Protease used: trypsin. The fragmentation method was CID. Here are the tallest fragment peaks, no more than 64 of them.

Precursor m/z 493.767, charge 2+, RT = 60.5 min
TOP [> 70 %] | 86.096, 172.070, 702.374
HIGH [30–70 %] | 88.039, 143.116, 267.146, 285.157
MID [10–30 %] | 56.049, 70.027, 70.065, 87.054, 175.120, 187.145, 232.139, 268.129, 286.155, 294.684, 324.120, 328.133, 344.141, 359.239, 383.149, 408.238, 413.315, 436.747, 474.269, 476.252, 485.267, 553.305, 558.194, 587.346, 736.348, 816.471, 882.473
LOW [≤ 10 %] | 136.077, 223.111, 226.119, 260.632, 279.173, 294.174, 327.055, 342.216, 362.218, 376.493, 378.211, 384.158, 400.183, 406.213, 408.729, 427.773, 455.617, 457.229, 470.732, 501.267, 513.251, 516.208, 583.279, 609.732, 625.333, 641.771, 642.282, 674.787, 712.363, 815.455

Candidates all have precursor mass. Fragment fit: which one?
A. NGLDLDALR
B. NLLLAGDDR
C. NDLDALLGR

The peptide is NGLDLDALR (A). For the b and y ions, the match counts are 12 for A, 2 for B and 3 for C.

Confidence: firm, 99%
Assignments:
175.120,y(1)
359.239,y(3)
474.269,y(4)
587.346,y(5)
294.174,y(5)++
702.374,y(6)
815.455,y(7)
408.238,y(7)++
436.747,y(8)++
172.070,b(2)
285.157,b(3)
400.183,b(4)
342.216,y(3)-NH3
267.146,b(3)-H2O
268.129,b(3)-NH3
383.149,b(4)-NH3
87.054,a(1)
457.229,int. LDLD
86.096,imm. L/I
88.039,imm. D